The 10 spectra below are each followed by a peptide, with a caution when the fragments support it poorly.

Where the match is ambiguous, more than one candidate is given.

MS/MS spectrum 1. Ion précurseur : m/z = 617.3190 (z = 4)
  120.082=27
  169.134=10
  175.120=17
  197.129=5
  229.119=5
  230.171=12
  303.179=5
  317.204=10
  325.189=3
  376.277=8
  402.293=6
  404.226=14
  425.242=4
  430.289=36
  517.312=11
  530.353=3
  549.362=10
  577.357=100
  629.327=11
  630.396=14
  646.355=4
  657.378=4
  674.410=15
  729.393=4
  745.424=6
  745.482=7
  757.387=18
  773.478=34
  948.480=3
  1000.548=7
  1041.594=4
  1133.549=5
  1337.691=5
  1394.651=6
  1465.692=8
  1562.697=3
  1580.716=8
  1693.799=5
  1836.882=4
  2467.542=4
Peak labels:
mz,ion
175.120,y1
303.179,y2
404.226,y3
517.312,y4
630.396,y5
745.424,y6
1000.548,y9
1394.651,y13
1465.692,y14
1580.716,y15
1693.799,y16
317.204,b1
430.289,b2
577.357,b3
674.410,b4
773.478,b5
1836.882,b16
402.293,a2
549.362,a3
745.482,a5
169.134,internal PV-CO
197.129,internal PV
229.119,internal ID
425.242,internal PVID
120.082,imm(F)
230.171,tag ion
Proposed peptide: (+229.16)-SLFPVIDAAGDEPSADLLTQR with a sodium ion in place of a proton (+21.982 Da); the site is not settled 0.45 / (+229.16)-SIFPVIDAAGDEPSADLLTQR with a sodium ion in place of a proton (+21.982 Da) (unlocalised) 0.45
The I/L forms fit the peaks equally well.
Neutral mass: 2465.247 Da

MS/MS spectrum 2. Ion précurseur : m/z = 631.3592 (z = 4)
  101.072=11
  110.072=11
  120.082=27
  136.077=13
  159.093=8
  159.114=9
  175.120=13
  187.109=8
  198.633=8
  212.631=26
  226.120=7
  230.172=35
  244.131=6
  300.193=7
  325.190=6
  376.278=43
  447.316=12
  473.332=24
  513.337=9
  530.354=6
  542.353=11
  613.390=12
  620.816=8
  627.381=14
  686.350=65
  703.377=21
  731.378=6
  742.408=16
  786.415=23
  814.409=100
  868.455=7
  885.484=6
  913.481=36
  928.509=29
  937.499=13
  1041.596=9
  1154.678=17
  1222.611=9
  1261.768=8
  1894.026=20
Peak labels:
mz,ion
376.278,y1
513.337,y2
627.381,y3
742.408,y4
928.509,y6
1041.596,y7
1154.678,y8
212.631,b1²⁺
686.350,b3
814.409,b4
913.481,b5
786.415,a4
885.484,a5
159.114,internal VS-CO
187.109,internal VS
226.120,internal GVS-H2O
244.131,internal GVS
300.193,internal SVL
101.072,imm(Q)
110.072,imm(H)
120.082,imm(F)
230.172,tag ion
Proposed peptide: (+229.16)-H(+57.02)FDQVIGVSVLLSVDNHK(+229.16) 0.75 / anything else 0.25
Neutral mass: 2521.408 Da

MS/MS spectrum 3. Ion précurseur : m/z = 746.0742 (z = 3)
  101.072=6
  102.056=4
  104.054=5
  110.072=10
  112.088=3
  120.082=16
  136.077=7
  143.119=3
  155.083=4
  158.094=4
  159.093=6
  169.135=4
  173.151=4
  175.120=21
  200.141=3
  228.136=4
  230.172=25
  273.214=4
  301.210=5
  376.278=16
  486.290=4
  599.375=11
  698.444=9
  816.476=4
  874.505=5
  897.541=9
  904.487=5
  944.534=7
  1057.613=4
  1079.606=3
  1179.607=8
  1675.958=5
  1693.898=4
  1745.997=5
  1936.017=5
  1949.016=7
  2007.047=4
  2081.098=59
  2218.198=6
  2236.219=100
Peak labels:
mz,ion
175.120,y1
816.476,y7
944.534,y9
1057.613,y10
904.487,y17²⁺
1936.017,y18
301.210,b1
486.290,b3
599.375,b4
698.444,b5
897.541,b7
1179.607,b9
1949.016,b17
158.094,y1-NH3
273.214,a1
2236.219,precursor
101.072,imm(Q)
104.054,imm(M)
112.088,imm(R-NH3)
120.082,imm(F)
230.172,tag ion
Proposed peptide: (+229.16)-AQGLVQAMEIAGPGFINLR plus a sodium ion in place of a proton (+21.982 Da), site not determined 0.90
Organism: Cupriavidus necator
Neutral mass: 2235.201 Da

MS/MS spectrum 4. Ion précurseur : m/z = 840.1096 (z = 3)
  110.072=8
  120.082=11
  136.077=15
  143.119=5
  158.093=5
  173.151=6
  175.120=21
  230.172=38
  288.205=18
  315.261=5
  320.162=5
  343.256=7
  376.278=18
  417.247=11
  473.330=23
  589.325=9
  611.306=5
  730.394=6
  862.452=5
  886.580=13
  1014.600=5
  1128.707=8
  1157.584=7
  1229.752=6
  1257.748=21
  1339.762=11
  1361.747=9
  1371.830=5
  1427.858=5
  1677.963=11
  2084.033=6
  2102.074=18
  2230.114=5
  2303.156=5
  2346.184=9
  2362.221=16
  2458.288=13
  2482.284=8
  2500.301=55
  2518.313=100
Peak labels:
mz,ion
175.120,y1
288.205,y2
417.247,y3
1157.584,y11
343.256,b1
589.325,b3
1014.600,b7
1361.747,b10
2102.074,b18
158.093,y1-NH3
315.261,a1
2518.313,precursor
230.172,tag ion
Proposed peptide: (+229.16)-IMDVLGRPIDEAGPIASDELR plus a sodium ion in place of a proton (+21.982 Da), site not determined 0.40 / anything else 0.60
Neutral mass: 2517.307 Da

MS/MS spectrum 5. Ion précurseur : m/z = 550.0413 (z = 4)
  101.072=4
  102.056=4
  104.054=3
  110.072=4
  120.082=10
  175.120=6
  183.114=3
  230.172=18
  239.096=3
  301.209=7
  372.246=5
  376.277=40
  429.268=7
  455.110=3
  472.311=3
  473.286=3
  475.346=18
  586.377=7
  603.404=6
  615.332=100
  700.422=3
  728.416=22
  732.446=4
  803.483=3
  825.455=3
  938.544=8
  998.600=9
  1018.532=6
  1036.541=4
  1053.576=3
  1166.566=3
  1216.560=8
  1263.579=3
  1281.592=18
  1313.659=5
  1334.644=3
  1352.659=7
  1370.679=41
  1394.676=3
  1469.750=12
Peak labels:
mz,ion
376.277,y1
475.346,y2
603.404,y3
732.446,y4
803.483,y5
1313.659,y9
1370.679,y10
1469.750,y11
301.209,b1
372.246,b2
429.268,b3
615.332,b5
728.416,b6
1166.566,b10
1281.592,b11
1394.676,b12
586.377,y3-NH3
1352.659,y10-H2O
1263.579,b11-H2O
700.422,a6
101.072,imm(Q)
102.056,imm(E)
104.054,imm(M)
230.172,tag ion
Proposed peptide: (+229.16)-AAGADIVGMEDLAEQVK(+229.16) and a sodium ion in place of a proton (+21.982 Da), position not fixed by the fragments 0.90
Organism: Cupriavidus necator
Neutral mass: 2196.136 Da

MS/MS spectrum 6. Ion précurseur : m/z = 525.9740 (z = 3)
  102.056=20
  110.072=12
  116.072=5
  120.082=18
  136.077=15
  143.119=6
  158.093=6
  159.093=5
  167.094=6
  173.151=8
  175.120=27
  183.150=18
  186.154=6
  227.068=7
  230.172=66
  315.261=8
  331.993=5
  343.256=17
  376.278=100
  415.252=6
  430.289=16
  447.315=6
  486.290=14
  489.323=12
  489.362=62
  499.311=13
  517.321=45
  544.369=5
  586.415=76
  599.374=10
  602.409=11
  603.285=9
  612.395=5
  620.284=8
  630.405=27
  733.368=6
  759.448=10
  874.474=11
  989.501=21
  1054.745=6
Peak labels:
mz,ion
376.278,y1
489.362,y2
586.415,y3
343.256,b1
430.289,b2
517.321,b3
630.405,b4
759.448,b5
874.474,b6
989.501,b7
499.311,b3-H2O
612.395,b4-H2O
315.261,a1
489.323,a3
602.409,a4
102.056,imm(E)
230.172,tag ion
Proposed peptide: (+229.16)-LSSLEDDPLK(+229.16) picked at isotope +1 0.99
Modified residues: a TMT 6/10/11-plex tag on the N-terminus and a TMT 6/10/11-plex tag on K10
Intensity explained: 71%
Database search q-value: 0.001
Organism: Cupriavidus necator
Neutral mass: 1574.900 Da (M+1 peak)

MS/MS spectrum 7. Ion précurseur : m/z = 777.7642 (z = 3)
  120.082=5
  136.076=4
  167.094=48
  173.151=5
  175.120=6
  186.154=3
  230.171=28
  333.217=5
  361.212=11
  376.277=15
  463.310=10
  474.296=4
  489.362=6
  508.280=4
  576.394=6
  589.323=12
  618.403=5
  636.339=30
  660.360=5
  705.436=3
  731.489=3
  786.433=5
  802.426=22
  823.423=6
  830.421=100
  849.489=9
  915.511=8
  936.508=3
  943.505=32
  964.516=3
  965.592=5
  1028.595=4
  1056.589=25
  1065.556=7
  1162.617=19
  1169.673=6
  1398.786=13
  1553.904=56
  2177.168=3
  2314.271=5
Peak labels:
mz,ion
376.277,y1
463.310,y2
576.394,y3
705.436,y4
849.489,y6
964.516,y7
1065.556,y8
1162.617,y9
361.212,b1
508.280,b2
636.339,b3
830.421,b4
943.505,b5
1056.589,b6
1169.673,b7
333.217,a1
802.426,a4
915.511,a5
1028.595,a6
120.082,imm(F)
230.171,tag ion
Proposed peptide: (+229.16)-MFQH(+57.02)ILLPTDGSELSK(+229.16) 0.90
Modified residues: a TMT 6/10/11-plex tag on the N-terminus, carbamidomethylation on H4 and a TMT 6/10/11-plex tag on K16
Precursor error: -0.1 ppm
Intensity explained: 64%
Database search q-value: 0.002
Organism: Cupriavidus necator
Neutral mass: 2330.271 Da

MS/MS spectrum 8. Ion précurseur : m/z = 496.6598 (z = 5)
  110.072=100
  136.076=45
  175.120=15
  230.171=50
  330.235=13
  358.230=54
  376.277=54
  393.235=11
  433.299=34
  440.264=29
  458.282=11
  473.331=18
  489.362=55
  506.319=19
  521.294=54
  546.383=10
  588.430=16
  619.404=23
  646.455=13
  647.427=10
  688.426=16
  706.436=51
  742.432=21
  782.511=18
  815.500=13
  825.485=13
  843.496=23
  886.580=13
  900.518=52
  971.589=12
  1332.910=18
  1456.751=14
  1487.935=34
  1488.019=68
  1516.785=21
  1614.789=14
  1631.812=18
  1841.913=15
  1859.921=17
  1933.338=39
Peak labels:
mz,ion
175.120,y1
440.264,y4
1631.812,y11
1859.921,y13
358.230,b1
521.294,b2
1614.789,y11-NH3
1841.913,y13-H2O
330.235,a1
136.076,imm(Y)
230.171,tag ion
Proposed peptide: (+229.16)-QYVIDDYK(+229.16)QYNLPAPR with a calcium ion in place of two protons (+37.947 Da) (unlocalised) 0.40 / anything else 0.60
Neutral mass: 2478.263 Da

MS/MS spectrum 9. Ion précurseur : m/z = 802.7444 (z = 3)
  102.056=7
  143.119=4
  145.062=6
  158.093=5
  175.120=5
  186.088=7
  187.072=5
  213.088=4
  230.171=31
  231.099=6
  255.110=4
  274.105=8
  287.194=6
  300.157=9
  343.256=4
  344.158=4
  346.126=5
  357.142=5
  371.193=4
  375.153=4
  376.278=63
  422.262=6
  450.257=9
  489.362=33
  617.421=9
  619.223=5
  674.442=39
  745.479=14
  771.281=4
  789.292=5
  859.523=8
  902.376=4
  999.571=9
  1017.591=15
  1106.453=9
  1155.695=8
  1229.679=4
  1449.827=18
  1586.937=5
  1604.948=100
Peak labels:
mz,ion
376.278,y1
489.362,y2
617.421,y3
674.442,y4
745.479,y5
859.523,y6
1017.591,y8
145.062,b2
274.105,b3
375.153,b4
619.223,b6
1106.453,b11
357.142,b4-H2O
789.292,b8-H2O
902.376,b9-H2O
158.093,internal NA-CO
186.088,internal NA
187.072,internal GE
213.088,internal ET-H2O
231.099,internal ET
300.157,internal IAD
344.158,internal GTNA
346.126,internal TED
371.193,internal ADIA
102.056,imm(E)
230.171,tag ion
Proposed peptide: SGETEDSTIADIAVGTNAGQIK(+229.16) 0.99
Modified residues: a TMT 6/10/11-plex tag on K22
Precursor error: -0.5 ppm
Intensity explained: 63%
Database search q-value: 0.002
Organism: Cupriavidus necator
Neutral mass: 2405.211 Da

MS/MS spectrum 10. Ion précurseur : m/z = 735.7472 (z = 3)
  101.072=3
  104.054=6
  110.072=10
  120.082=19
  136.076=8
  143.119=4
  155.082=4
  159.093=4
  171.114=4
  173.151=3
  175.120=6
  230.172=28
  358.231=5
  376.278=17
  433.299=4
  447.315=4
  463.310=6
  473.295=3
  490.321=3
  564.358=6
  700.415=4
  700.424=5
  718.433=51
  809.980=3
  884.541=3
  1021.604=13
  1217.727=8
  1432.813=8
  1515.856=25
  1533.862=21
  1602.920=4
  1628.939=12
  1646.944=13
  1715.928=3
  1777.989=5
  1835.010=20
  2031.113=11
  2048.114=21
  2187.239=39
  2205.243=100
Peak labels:
mz,ion
376.278,y1
490.321,y2
718.433,y4
358.231,b1
1715.928,b13
473.295,y2-NH3
700.424,y4-H2O
2205.243,precursor
101.072,imm(Q)
230.172,tag ion
Proposed peptide: (+229.16)-QEAPLVLEQVLVENK(+229.16) and a calcium ion in place of two protons (+37.947 Da), position not fixed by the fragments 0.30 / anything else 0.70
Neutral mass: 2204.220 Da

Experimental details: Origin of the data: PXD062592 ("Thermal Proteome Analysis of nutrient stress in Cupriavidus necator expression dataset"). The sample was prepared from Cupriavidus necator H16. Enzymatic digestion was performed using trypsin. MS used: Q Exactive. The peak lists were processed by MaxQuant, which moves fragments of known charge to their 1+ m/z.